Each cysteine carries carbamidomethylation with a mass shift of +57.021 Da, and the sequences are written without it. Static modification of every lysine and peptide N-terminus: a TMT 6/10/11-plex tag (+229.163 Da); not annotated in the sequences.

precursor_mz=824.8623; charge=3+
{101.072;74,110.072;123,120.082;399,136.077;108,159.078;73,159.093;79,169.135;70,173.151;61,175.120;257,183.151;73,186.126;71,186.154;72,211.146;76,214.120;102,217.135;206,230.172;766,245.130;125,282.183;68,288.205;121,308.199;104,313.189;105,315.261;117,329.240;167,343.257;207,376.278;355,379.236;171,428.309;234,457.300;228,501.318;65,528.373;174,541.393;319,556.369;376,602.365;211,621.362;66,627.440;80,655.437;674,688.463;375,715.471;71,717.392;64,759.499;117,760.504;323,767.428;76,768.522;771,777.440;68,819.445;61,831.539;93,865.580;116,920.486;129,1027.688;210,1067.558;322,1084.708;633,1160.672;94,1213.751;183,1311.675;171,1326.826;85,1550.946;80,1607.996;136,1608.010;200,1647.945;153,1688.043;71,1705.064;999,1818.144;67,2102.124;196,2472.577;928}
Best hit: INVVIPPLALEGPVVSIRK
How sure: very strong
Precursor mass error: +1.7 ppm
Explained intensity: 61%
Cleavages seen: 11 of 18
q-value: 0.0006
From protein: CpaF family protein (cpaF2, Q0K4T6)
Order not fixed by the main ion series: P7-A9, P13-R18
Labelled peaks:
376.278 → y1
1027.688 → y7
1084.708 → y8
1213.751 → y9
1326.826 → y10
1608.010 → y13
1705.064 → y14
1818.144 → y15
343.257 → b1
457.300 → b2
556.369 → b3
655.437 → b4
768.522 → b5
865.580 → b6
715.471 → y4-NH3
1688.043 → y14-NH3
315.261 → a1
528.373 → a3
627.440 → a4
2472.577 → p
183.151 → int IP-CO
186.126 → int NV-CO
211.146 → int IP
214.120 → int NV
282.183 → int PLA
308.199 → int IPP
313.189 → int NVV
379.236 → int PPLA
621.362 → int PPLALE
230.172 → whole tag

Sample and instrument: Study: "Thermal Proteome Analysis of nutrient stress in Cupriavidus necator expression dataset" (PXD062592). Derived from Cupriavidus necator H16. Protein cleavage by trypsin. Which instrument? Q Exactive. Fragment m/z values are singly charged equivalents where a charge could be assigned, and as recorded otherwise.